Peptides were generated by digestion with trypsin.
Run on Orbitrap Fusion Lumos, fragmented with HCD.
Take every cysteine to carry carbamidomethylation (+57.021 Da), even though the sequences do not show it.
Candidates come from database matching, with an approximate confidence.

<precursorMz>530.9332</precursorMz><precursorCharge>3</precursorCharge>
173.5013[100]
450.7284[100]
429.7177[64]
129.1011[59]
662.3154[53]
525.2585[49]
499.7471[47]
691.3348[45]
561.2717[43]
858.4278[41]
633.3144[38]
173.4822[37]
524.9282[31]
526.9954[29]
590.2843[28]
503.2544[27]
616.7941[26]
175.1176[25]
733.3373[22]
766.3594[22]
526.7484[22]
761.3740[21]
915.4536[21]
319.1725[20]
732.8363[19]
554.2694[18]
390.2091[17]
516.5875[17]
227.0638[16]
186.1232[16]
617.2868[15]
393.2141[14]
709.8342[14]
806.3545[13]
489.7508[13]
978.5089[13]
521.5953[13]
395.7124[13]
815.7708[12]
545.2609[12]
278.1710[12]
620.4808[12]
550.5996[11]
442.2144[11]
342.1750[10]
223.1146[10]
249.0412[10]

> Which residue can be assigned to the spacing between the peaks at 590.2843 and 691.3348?
Gap: 101.0505 | Match: threonine (T) | Residue mass: 101.0477

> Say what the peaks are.
175.1176: y1 +R; 503.2544: y5; 590.2843: y6 +S; 691.3348: y7 +T; 806.3545: y8 +D; 278.1710: b4++; 393.2141: b6++ +TE; 450.7284: b7++ +D; 616.7941: b11++; 342.1750: y3-NH3; 442.2144: b7-NH3++; 524.9282: precursor-H2O+++; 525.2585: precursor-NH3+++

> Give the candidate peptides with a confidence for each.
RRLETEDTSGSPSR
Confidence: very high

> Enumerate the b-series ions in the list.
b4, b6, b7 and b11.

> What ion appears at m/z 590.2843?
The annotation at m/z 590.2843 is y6, which stands for the last 6 residues (SGSPSR), charge 1+.

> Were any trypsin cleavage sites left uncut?
The count is 2, after R1 and R2.

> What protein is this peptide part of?
Lamin-B2 (Lmnb2, P21619), residues 417 to 430.